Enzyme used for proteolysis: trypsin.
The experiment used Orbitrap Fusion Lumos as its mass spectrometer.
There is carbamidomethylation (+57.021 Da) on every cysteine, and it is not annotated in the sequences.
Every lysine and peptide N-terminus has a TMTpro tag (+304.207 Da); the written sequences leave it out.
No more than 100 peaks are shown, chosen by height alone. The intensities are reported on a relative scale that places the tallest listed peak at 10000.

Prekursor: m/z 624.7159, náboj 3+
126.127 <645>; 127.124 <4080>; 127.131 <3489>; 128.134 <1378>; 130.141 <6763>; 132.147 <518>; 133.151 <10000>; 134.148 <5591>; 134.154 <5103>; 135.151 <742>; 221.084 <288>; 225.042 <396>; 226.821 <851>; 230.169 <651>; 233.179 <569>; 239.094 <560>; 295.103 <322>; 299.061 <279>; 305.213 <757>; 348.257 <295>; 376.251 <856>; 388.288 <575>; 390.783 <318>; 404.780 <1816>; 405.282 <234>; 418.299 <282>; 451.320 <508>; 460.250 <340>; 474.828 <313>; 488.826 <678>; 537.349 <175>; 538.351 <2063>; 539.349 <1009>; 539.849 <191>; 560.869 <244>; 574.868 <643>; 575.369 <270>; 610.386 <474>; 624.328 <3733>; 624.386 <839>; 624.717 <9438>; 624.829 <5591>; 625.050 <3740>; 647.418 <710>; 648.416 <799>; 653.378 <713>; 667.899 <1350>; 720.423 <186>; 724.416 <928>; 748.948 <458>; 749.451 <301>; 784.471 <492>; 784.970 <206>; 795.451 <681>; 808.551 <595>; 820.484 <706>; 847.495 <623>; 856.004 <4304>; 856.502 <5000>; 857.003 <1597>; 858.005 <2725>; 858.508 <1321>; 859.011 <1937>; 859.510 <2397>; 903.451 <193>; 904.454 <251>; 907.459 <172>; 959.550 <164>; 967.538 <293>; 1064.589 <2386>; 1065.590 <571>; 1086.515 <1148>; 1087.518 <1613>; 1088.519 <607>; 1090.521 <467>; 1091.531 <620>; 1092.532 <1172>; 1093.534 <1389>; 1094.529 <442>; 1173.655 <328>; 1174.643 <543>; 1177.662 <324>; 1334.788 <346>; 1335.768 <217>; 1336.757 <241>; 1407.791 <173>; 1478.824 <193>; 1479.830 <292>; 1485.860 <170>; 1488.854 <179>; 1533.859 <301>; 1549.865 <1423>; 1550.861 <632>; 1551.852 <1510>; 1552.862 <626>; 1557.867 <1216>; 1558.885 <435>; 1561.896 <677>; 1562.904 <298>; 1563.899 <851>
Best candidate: AKPATAADSK [confident, 99%]
Modified residues: only the fixed ones
Chemical formula: C64[13C]21H145N15[15N]6O24
Calculated mass: 1871.1298 Da
Precursor mass error: -2.1 ppm
Bond coverage: 9 of 9
Measured neutral mass: 1871.126 Da
Peptide ends: one end was not made by the enzyme
Residues the ladder does not order: none
Annotation:
- reporter ion, 126.127
- reporter ion, 127.124
- reporter ion, 127.131
- reporter ion, 128.134
- reporter ion, 130.141
- reporter ion, 132.147
- reporter ion, 133.151
- reporter ion, 134.148
- reporter ion, 134.154
- reporter ion, 135.151
- whole tag, 305.213
- a1, 348.257
- b1, 376.251
- b2^2, 404.780
- b2^2 iso1, 405.282
- y1, 451.320
- b4^2, 488.826
- y2, 538.351
- b6^2, 574.868
- b6^2 iso1, 575.369
- b7^2, 610.386
- prec^3, 624.717
- prec^3 iso1, 625.050
- y3, 653.378
- b8^2, 667.899
- y4, 724.416
- y9^2, 748.948
- y9^2 iso1, 749.451
- y5, 795.451
- b2, 808.551
- y7, 967.538
- y8, 1064.589
- y8 iso1, 1065.590
- b8, 1334.788